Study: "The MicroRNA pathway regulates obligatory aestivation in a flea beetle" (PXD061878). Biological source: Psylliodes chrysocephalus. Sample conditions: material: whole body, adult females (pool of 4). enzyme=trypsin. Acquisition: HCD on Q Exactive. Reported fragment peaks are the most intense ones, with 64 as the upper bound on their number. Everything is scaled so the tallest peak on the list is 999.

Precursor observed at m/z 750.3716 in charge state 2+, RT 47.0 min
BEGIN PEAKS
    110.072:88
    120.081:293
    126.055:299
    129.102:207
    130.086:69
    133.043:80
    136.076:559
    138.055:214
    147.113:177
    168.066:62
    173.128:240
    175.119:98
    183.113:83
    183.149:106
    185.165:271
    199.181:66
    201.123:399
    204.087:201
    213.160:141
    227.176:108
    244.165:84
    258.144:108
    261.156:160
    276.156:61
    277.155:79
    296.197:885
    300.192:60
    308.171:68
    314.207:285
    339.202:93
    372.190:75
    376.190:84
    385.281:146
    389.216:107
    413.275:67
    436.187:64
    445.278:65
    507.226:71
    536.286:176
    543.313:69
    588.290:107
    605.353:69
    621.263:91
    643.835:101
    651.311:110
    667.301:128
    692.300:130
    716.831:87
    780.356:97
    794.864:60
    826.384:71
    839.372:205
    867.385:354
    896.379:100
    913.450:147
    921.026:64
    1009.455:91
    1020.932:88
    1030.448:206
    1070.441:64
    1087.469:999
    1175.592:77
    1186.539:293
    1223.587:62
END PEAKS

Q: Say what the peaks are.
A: 120.081 immonium F; 129.102 y1-H2O; 130.086 y1-NH3; 136.076 immonium Y; 147.113 y1; 173.128 a2; 183.113 b2-H2O; 185.165 internal LV-CO; 201.123 b2; 213.160 internal LV; 261.156 y2; 296.197 b3-H2O; 300.192 internal SLV; 314.207 b3; 372.190 y3-NH3; 385.281 a4; 389.216 y3; 413.275 b4; 536.286 y4; 651.311 y5; 780.356 y6; 867.385 y7; 1030.448 y8; 1070.441 y9-NH3; 1087.469 y9; 1186.539 y10

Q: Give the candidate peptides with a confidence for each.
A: LSLVGYSEDFQNK - very high, 99%

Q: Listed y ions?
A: y1, y2, y3, y4, y5, y6, y7, y8, y9 and y10.

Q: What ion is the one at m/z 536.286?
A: The peak at m/z 536.286 is y4: the last 4 residues (FQNK), charge 1+.

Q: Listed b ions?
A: b2, b3 and b4.